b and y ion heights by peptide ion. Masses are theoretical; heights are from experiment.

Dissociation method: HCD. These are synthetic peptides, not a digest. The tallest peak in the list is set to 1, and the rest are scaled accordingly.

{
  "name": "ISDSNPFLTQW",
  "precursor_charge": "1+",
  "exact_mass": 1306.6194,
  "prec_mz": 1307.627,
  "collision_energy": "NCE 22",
  "mz": [333.156,434.203,517.225,547.287,614.278,761.346,791.409,874.430,905.452,975.478,992.484,1103.537,1107.510,1194.543],
  "i": [0.01,0.02,0.05,0.03,0.03,0.34,1.00,0.81,0.07,0.41,0.08,0.64,0.02,0.01],
  "assignment": ["y2","y3","b5","y4","b6","b7","y6","b8","y7","b9","y8","b10","y9","y10"]
}

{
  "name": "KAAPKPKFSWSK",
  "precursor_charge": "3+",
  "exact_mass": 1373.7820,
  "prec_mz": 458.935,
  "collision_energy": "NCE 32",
  "mz": [147.113,200.139,234.145,271.176,297.192,368.229,420.224,440.240,496.324,504.287,507.256,552.814,588.332,593.377,614.846,623.851,654.325,782.420,879.472,1007.567,1104.620],
  "i": [0.22,0.03,0.27,0.06,0.12,0.03,0.11,0.22,0.05,0.11,0.20,0.44,0.28,0.03,0.05,0.45,0.36,0.17,1.00,0.09,0.08],
  "assignment": ["y1","b2","y2","b3","b6++","b4","y3","y7++","b5","y8++","y4","y9++","y10++","b6","b11++","y11++","y5","y6","y7","y8","y9"]
}

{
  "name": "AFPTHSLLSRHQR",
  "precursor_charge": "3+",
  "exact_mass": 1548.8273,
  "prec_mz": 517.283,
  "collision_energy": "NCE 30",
  "mz": [175.119,219.113,440.236,498.789,567.318,617.842,666.368],
  "i": [0.04,0.05,0.02,0.10,0.21,0.21,1.00],
  "assignment": ["y1","b2","y3","y8++","y9++","y10++","y11++"]
}

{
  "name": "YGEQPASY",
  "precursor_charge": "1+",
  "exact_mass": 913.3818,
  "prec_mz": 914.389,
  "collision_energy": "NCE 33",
  "mz": [182.081,221.092,269.113,340.150,350.135,437.203,478.193,565.262,575.246,646.283,733.315],
  "i": [0.07,0.22,0.37,0.09,0.35,1.00,0.24,0.03,0.04,0.07,0.05],
  "assignment": ["y1","b2","y2","y3","b3","y4","b4","y5","b5","b6","b7"]
}

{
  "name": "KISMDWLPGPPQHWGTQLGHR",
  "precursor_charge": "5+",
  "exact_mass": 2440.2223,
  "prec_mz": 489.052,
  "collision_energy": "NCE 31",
  "mz": [156.593,175.119,242.186,305.675,312.178,329.218,364.521,369.199,381.186,384.709,439.558,471.909,477.749,482.283,490.916,523.267,546.278,563.292,575.286,610.342,658.834,707.360,711.390,735.871,761.365,768.411,784.397,874.449,954.490,1091.549,1219.608,1316.661],
  "i": [0.02,0.37,0.08,0.02,0.09,0.04,0.02,0.56,0.10,0.03,0.04,0.59,0.13,0.39,0.03,0.87,0.27,0.03,0.41,0.24,0.55,0.70,0.14,0.67,1.00,0.66,0.02,0.10,0.34,0.13,0.03,0.10],
  "assignment": ["y2++","y1","b2","y5++","y2","b3","y9+++","y3","b6++","y7++","y11+++","y12+++","y8++","y4","y13+++","y14+++","y9++","b10++","b5","y5","y11++","y12++","y6","y13++","b6","y7","y14++","b7","y8","y9","y10","y11"]
}

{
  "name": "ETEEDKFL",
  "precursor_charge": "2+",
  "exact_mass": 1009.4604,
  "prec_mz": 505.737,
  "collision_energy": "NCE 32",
  "mz": [132.102,231.098,279.170,360.140,407.265,522.292,651.335,780.377,879.373,881.425],
  "i": [1.00,0.30,0.37,0.08,0.31,0.35,0.42,0.32,0.08,0.10],
  "assignment": ["y1","b2","y2","b3","y3","y4","y5","y6","b7","y7"]
}

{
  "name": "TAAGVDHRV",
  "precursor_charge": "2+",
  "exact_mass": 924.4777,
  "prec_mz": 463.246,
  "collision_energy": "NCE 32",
  "mz": [173.092,244.129,263.640,274.187,301.151,313.174,341.685,377.204,404.707,411.246,412.722,526.273,625.342,682.363,753.400,824.437],
  "i": [0.73,0.09,0.04,0.06,0.08,0.06,0.26,0.43,0.03,0.96,0.13,0.37,0.13,0.57,1.00,0.07],
  "assignment": ["b2","b3","y4++","y2","b4","y5++","y6++","y7++","b8++","y3","y8++","y4","y5","y6","y7","y8"]
}

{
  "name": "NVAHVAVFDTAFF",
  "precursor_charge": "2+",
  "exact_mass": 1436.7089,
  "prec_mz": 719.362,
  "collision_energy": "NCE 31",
  "mz": [166.086,214.119,285.156,313.155,384.192,419.732,422.215,477.246,521.283,527.769,592.320,691.389,838.457,953.484,1054.532,1125.569],
  "i": [0.28,0.13,0.05,1.00,0.04,0.04,0.22,0.15,0.31,0.43,0.34,0.95,0.27,0.33,0.18,0.55],
  "assignment": ["y1","b2","b3","y2","y3","b8++","b4","b9++","b5","b10++","b6","b7","b8","b9","b10","b11"]
}

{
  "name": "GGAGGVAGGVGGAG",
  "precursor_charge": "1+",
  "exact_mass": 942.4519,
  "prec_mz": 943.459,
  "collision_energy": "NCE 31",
  "mz": [186.087,243.109,261.119,300.130,360.188,399.199,417.209,470.236,474.231,527.257,545.268,584.279,683.347,701.358,740.369,758.379,797.390,868.427],
  "i": [0.08,0.17,0.24,0.27,0.13,1.00,0.13,0.52,0.41,0.34,0.47,0.54,0.57,0.07,0.19,0.08,0.12,0.18],
  "assignment": ["b3","b4","y4","b5","y5","b6","y6","b7","y7","b8","y8","b9","b10","y10","b11","y11","b12","b13"]
}

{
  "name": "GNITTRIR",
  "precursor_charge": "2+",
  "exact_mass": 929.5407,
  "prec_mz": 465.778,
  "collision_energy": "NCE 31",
  "mz": [172.072,175.119,273.180,285.156,288.203,323.703,380.245,386.203,437.267,545.352,643.352,646.399,756.436,759.484],
  "i": [1.00,0.87,0.03,0.16,0.23,0.16,0.36,0.10,0.20,0.16,0.49,0.44,0.23,0.10],
  "assignment": ["b2","y1","y4++","b3","y2","y5++","y6++","b4","y7++","y4","b6","y5","b7","y6"]
}

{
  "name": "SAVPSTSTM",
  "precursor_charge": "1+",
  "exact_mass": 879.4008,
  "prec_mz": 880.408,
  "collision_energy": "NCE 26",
  "mz": [258.145,439.186,543.277,623.271,630.309,722.339,731.357],
  "i": [0.02,0.02,0.03,1.00,0.04,0.07,0.03],
  "assignment": ["b3","y4","b6","y6","b7","y7","b8"]
}